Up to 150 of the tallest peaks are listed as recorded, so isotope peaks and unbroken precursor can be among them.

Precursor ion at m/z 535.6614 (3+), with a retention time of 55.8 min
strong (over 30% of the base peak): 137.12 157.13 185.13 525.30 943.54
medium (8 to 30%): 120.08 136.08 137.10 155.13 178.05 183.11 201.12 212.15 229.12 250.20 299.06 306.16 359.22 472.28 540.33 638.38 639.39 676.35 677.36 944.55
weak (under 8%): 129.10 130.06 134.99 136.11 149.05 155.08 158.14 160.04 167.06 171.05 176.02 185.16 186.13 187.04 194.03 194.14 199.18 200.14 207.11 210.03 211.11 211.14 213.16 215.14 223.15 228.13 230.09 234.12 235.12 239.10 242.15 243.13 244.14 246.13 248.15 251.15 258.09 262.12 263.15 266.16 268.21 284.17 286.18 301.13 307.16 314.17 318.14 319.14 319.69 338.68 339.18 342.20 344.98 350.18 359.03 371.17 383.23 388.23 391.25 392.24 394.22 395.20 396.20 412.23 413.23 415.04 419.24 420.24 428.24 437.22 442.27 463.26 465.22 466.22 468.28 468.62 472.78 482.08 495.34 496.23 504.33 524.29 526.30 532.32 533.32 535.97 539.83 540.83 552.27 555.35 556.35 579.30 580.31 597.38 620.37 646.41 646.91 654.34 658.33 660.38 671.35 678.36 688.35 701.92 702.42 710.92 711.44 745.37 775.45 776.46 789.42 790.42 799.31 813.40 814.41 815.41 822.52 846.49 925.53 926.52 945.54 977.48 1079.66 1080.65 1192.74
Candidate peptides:
* ALEVIK[Label:13C(6)15N(2)]PAHILQEK[Label:13C(6)15N(2)] | 99%
Modified residues: a heavy SILAC label on K6 and a heavy SILAC label on K14
Chemical formula: C61[13C]12H125N15[15N]4O20
Precursor error: -0.5 ppm
Bond coverage: 10 of 13
Precursor neutral mass: 1603.962 Da
Order not shown by the fragments: A1-L2, H9-L11
Assigned peaks:
ion	m/z
y_1-H2O	137.12
y_1	155.13
a_2	157.13
a_2 13C	158.14
b_2	185.13
b_2 13C	186.13
y_2-H2O	266.16
y_2	284.17
a_3	286.18
int. PAH	306.16
int. PAH 13C	307.16
b_3	314.17
int. LEV	342.20
y_6^2+	388.23
y_3-H2O	394.22
y_3-NH3	395.20
y_3-NH3 13C	396.20
y_3	412.23
y_3 13C	413.23
int. PAHI	419.24
int. PAHI 13C	420.24
int. K[Label:13C(6)15N(2)]PAH	442.27
y_8^2+	472.28
y_8^2+ 13C	472.78
b_10-NH3^2+	532.32
y_9^2+	540.33
y_9^2+ 13C	540.83
b_11^2+	597.38
y_11^2+	646.41
y_11^2+ 13C	646.91
int. PAHILQ	660.38
y_12-H2O^2+	701.92
y_12-H2O^2+ 13C	702.42
y_12^2+	710.92
y_6	775.45
y_6 13C	776.46
y_7	846.49
y_8-H2O	925.53
y_8-NH3	926.52
y_8	943.54
y_8 13C	944.55
y_8 13C2	945.54
y_9	1079.66
y_10	1192.74

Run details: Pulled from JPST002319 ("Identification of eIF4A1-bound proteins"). Sampled organism(s): Homo sapiens. Digestion of the proteins employed trypsin. These spectra were measured on Q Exactive.